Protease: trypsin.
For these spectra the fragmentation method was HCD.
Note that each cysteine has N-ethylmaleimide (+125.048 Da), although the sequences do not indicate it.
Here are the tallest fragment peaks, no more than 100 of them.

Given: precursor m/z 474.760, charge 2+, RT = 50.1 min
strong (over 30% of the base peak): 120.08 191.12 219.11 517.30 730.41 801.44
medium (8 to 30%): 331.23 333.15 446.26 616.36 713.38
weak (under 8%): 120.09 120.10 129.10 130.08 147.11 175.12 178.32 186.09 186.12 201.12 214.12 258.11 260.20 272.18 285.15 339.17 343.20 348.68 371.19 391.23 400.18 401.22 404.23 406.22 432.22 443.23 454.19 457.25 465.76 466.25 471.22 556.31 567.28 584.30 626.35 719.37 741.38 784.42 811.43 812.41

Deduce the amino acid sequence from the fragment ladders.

For the precursor at m/z 474.760 in charge state 2+, the neutral mass is 947.505 Da.

y fragments, read from the C-terminus, starting with one water and one proton (19.018):
y1 147.11: +128.09 = K
y2 260.20: +113.09 = L/I
y3 331.23: +71.03 = A
y4 446.26: +115.03 = D
y5 517.30: +71.04 = A
y6 616.36: +99.06 = V
y7 730.41: +114.05 = N
y8 801.44: +71.03 = A
MH+ minus the last y ion: 147.07 = F

With a proton (1.007) as the starting point, the b ladder from the N-terminus reads:
b2 219.11: +218.10 = a gap that may be A + F (this step gives no order)
b3 333.15: +114.04 = N
b4 432.22: +99.07 = V

The peptide matched here is FANVADALK; its mass is calculated as 947.508 Da. Note that the steps do not separate L from I.

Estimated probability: 99%
Peaks accounted for:
  147.11 y1
  260.20 y2
  331.23 y3
  446.26 y4
  517.30 y5
  616.36 y6
  730.41 y7
  801.44 y8
  401.22 y8(2+)
  219.11 b2
  333.15 b3
  432.22 b4
  129.10 y1-H2O
  130.08 y1-NH3
  713.38 y7-NH3
  784.42 y8-NH3
  191.12 a2
  404.23 a4
  465.76 precursor-H2O(2+)
  466.25 precursor-NH3(2+)
  186.09 internal-AN
  186.12 internal-NV-CO
  214.12 internal-NV
  258.11 internal-ADA
  285.15 internal-ANV
  371.19 internal-ADAL
  400.18 internal-NVAD
  120.08 F immonium